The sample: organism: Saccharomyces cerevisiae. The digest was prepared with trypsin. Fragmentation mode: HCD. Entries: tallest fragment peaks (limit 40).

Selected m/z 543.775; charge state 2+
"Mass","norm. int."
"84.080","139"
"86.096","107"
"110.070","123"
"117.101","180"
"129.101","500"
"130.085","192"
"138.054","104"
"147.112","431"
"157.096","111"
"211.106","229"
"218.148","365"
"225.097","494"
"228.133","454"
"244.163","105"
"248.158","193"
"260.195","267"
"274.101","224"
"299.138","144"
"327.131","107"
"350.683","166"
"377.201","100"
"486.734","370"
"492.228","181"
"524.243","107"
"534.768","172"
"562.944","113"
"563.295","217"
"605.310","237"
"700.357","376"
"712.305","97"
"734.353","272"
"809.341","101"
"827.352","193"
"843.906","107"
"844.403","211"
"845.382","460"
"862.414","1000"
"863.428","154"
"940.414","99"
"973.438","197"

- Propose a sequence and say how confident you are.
  DGTIHSSELK, 0.99

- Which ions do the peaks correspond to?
  147.112 y1; 260.195 y2; 563.295 y5; 700.357 y6; 350.683 y6^2+; 274.101 b3; 524.243 b5; 827.352 b8; 129.101 y1-H2O; 130.085 y1-NH3; 809.341 b8-H2O; 534.768 parent-H2O^2+; 84.080 imm. K-NH3; 86.096 imm. L/I; 110.070 imm. H

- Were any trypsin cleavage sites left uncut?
  Zero missed sites.

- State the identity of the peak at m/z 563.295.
  The peak at m/z 563.295 belongs to y5, i.e. the last 5 residues (SSELK), charge 1+.